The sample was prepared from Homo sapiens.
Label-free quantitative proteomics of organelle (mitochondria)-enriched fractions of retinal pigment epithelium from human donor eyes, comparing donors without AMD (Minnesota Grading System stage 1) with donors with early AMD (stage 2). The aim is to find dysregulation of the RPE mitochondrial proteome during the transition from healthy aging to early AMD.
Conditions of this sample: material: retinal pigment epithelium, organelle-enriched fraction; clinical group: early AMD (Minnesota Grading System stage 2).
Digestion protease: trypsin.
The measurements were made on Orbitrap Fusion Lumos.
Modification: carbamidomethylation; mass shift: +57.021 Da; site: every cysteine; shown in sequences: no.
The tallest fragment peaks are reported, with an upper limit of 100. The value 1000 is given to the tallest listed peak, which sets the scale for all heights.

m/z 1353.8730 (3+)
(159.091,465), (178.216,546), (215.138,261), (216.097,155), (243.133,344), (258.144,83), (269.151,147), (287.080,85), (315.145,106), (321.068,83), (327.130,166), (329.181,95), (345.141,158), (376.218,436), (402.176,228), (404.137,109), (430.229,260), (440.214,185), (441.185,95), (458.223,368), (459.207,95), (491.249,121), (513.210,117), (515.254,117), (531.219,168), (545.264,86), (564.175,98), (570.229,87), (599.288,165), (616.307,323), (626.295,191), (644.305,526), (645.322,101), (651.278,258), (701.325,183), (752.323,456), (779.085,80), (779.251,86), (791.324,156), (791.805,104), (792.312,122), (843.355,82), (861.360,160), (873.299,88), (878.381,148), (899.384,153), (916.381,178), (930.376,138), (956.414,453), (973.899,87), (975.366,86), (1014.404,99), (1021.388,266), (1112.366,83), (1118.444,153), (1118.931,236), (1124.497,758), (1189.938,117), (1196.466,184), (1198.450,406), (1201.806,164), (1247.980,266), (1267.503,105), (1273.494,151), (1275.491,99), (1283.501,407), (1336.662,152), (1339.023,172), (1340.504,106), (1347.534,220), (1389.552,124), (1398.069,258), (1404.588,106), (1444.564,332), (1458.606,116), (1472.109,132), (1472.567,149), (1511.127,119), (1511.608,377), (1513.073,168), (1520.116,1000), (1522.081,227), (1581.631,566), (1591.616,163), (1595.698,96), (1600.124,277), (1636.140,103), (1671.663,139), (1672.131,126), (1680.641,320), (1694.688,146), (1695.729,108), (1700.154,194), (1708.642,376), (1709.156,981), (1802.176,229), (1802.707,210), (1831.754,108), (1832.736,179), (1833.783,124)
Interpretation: LQ[Deamidated]SGAWGCCPFTQAVCCEDHIHCCPAGFTCDTQK
Confidence: 0.98
Modified residues: deamidation on Q2 | Matched intensity: 69% | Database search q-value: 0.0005 | Source protein: Progranulin (GRN, P28799) | Location: 299-332 | Organism: Homo sapiens | Neutral mass: 4058.597 Da
Marked peaks: y(25)++ 1520.116; y(28)++ isotope 1709.156; y(10) 1124.497; y(13) 1581.631; b(6) 644.305; imm W 159.091; y(6) 752.323; y(8) 956.414; y(3) 376.218; y(21)++ 1283.501; y(19)++ 1198.450; y(25)-NH3++ 1511.608; y(28)++ 1708.642; b(5) 458.223; b(2) 243.133; y(12) 1444.564; a(6) 616.307; y(26)++ 1600.124; b(9) 1021.388; y(20)++ 1247.980; a(2) 215.138; a(5) 430.229; y(23)++ 1398.069; y(5) 651.278; internal SGAW 402.176; y(22)++ 1347.534; y(28)-NH3++ 1700.154; b(6)-H2O 626.295; b(5)-H2O 440.214; b(7) 701.325; y(15)++ 916.381; y(22)-NH3++ 1339.023; internal DTQ-H2O 327.130; y(26)-NH3++ 1591.616; b(8) 861.360; internal DTQ 345.141; y(13)++ 791.324; internal SGA 216.097; b(10) 1118.444; y(7) 899.384; y(14) 1694.688; y(27)-NH3++ 1671.663; y(23)-NH3++ 1389.552; y(4) 491.249; y(25)-H2O++ 1511.127; y(19)-NH3++ 1189.938; internal WGC 404.137; y(15) 1831.754; internal GAW 315.145; y(11)-NH3 1267.503; y(16)++ 973.899; internal CC 321.068; y(2)-NH3 258.144; b(8)-H2O 843.355